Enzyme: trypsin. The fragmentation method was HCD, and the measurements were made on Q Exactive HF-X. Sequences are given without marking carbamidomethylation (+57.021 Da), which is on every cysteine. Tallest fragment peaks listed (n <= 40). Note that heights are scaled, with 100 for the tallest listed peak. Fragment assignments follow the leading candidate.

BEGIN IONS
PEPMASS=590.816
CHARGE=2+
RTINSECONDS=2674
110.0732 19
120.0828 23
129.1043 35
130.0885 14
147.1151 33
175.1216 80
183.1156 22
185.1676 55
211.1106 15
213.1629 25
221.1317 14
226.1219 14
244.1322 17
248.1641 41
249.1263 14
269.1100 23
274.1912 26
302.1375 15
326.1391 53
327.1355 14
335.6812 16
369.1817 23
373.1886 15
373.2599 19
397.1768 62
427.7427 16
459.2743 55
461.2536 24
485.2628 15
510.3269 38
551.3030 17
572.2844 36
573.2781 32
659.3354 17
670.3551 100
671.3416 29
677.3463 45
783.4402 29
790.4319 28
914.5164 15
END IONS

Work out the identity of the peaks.
- 120.0828: imm F
- 175.1216: y1
- 226.1219: b3-H2O
- 244.1322: b3
- 274.1912: y2
- 373.1886: b4-H2O
- 459.2743: y5
- 677.3463: y6
- 790.4319: y7

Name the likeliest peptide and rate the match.
AATFIW(diox)GAGVR (probable)

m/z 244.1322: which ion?
m/z: 244.1322 | Ion: b3 | Description: the first 3 residues (AAT), charge 1+